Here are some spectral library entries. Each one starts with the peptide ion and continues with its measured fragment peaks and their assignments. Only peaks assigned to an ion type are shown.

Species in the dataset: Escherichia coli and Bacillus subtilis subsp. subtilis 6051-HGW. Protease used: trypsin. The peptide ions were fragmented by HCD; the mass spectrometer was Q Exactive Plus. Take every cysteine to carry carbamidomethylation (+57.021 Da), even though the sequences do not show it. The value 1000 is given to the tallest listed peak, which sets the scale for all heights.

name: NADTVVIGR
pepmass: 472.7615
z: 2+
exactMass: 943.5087
MZ: [72.081, 74.061, 86.097, 87.056, 88.040, 158.092, 169.061, 175.119, 186.087, 187.071, 199.073, 217.081, 232.140, 284.087, 301.113, 328.198, 345.225, 371.218, 384.153, 402.163, 444.292, 543.361, 644.411, 741.421, 759.432]
I: [197, 214, 759, 151, 385, 1000, 322, 464, 577, 43, 34, 66, 206, 41, 80, 44, 254, 62, 83, 65, 727, 296, 485, 59, 338]
ann: ["immonium V", "immonium T", "immonium L/I", "a1", "immonium D", "a2", "b2-NH3", "y1", "b2", "internal AD", "internal DT-H2O", "internal DT", "y2", "b3-NH3", "b3", "y3-NH3", "y3", "y7-H2O 2+", "b4-H2O", "b4", "y4", "y5", "y6", "y7-H2O", "y7"]
Est. probability: 0.99